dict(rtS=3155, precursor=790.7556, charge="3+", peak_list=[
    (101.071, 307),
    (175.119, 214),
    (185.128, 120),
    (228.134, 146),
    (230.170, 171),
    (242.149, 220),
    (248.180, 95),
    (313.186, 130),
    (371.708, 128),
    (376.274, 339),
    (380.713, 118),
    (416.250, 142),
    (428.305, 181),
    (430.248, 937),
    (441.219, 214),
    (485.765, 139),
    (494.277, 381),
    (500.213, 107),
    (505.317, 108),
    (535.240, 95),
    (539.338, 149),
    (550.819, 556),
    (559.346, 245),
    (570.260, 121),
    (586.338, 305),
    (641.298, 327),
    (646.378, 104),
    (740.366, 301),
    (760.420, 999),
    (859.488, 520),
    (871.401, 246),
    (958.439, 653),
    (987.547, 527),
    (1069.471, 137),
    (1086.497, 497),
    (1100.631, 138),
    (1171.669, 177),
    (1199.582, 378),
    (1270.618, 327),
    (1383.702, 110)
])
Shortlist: {"(tmt)-VVMSNVQLALQSMVAEHER": "99%"}
Modifications: a TMT 6/10/11-plex tag on the N-terminus; Error: +2.2 ppm; Share of listed intensity explained: 68%; Bond coverage: 16 of 18; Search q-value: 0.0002; Protein: Adenylosuccinate lyase (DQK91_02565, A0A6P1ZM09); Taxon: Oceanidesulfovibrio marinus; Order not fixed by the main ion series: V1-V2, H17-E18
Peak annotations: 101.071 -> imm Q, 175.119 -> y1, 185.128 -> LA internal, 228.134 -> VQ internal, 230.170 -> cleaved tag, 242.149 -> QL internal, 313.186 -> QLA internal, 428.305 -> b2, 441.219 -> y3, 535.240 -> y9-17^2+, 559.346 -> b3, 570.260 -> y4, 641.298 -> y5, 646.378 -> b4, 740.366 -> y6, 760.420 -> b5, 859.488 -> b6, 871.401 -> y7, 958.439 -> y8, 987.547 -> b7, 1069.471 -> y9-17, 1086.497 -> y9, 1100.631 -> b8, 1171.669 -> b9, 1199.582 -> y10, 1270.618 -> y11, 1383.702 -> y12

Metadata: The sample under study is from Oceanidesulfovibrio marinus. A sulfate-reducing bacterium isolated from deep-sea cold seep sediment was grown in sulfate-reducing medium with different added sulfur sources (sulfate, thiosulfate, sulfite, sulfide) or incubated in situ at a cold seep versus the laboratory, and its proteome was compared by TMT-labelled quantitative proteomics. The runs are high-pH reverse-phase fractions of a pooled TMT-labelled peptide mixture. Cells lysed by sonication in 8 M urea; reduced, alkylated, trypsin digested; TMT labelled, pooled; high-pH reverse-phase fractionation; nanoLC-MS/MS on Q Exactive Plus, NSI positive mode, data-dependent acquisition. Sample details: run type: fraction series; strain: CS1; material: cells. The proteins were cleaved with trypsin. Instrument used: Q Exactive Plus. Fragmentation used: HCD.